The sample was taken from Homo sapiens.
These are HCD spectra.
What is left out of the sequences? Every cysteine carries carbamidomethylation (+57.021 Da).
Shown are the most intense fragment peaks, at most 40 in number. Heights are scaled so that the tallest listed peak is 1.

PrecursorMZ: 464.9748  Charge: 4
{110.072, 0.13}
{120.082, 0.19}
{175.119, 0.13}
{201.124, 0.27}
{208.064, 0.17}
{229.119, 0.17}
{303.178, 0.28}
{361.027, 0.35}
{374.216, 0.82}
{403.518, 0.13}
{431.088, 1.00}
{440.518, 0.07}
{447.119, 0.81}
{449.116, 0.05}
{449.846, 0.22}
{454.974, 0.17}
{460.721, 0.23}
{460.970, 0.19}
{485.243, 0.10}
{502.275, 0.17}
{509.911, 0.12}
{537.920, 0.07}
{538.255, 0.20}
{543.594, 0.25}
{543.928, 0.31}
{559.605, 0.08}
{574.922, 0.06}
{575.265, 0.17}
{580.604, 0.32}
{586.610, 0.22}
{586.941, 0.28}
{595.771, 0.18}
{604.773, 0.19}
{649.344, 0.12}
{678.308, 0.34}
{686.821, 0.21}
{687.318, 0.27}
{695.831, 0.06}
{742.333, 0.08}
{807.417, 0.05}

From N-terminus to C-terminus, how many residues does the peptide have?
The peptide is 16 residues long.

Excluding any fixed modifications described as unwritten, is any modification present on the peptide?
Yes, as follows: oxidation on M7.

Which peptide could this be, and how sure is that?
VETHAEM[Oxidation]VHSAFQAQR
Confidence: almost certain
Alternatives: -

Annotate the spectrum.
175.12 y1, 303.18 y2, 374.22 y3, 502.28 y4, 649.34 y5, 807.42 y7, 695.83 y12²⁺, 509.91 y13³⁺, 543.59 y14³⁺, 586.61 y15³⁺, 229.12 b2, 604.77 b11²⁺, 403.52 b11³⁺, 678.31 b12²⁺, 742.33 b13²⁺, 686.82 y12-H2O²⁺, 687.32 y12-NH3²⁺, 595.77 b11-H2O²⁺, 201.12 a2, 460.72 parent-NH3⁴⁺, 110.07 imm(H), 120.08 imm(F), 460.97 parent-NH3⁴⁺+i, 543.93 y14³⁺+i, 586.94 y15³⁺+i

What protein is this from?
Adenylyl cyclase-associated protein 2 (CAP2, P40123), residues 71 to 86.

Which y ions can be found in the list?
y1, y2, y3, y4, y5, y7, y12, y13, y14 and y15.

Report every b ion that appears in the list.
b2, b11, b12 and b13.

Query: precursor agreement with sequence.
Error in ppm: +3.5 (calculated m/z 464.9732).